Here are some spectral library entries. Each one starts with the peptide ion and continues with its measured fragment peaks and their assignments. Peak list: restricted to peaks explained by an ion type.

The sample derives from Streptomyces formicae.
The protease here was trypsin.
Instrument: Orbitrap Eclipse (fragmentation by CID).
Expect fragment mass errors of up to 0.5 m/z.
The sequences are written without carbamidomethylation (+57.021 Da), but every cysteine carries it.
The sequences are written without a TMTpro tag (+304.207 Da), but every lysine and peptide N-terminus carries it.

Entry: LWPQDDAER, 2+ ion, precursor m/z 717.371
375.20 (573) y3+,
390.32 (198) a1+,
418.33 (815) b1+,
490.27 (703) y4+,
576.42 (130) a2+,
604.42 (996) b2+,
708.32 (153) precursor-H2O++,
813.39 (48) y7-NH3+,
829.44 (81) b4+,
830.39 (938) y7+,
831.34 (107) y7+ 13C,
944.49 (787) b5+,
945.40 (87) b5+ 13C,
999.38 (42) y8-NH3+,
1016.44 (999) y8+,
1017.47 (175) y8+ 13C,
1059.53 (794) b6+,
1060.56 (122) b6+ 13C,
1130.61 (97) b7+,
1259.60 (335) b8+,
1260.49 (97) b8+ 13C
ID confidence: firm, 99%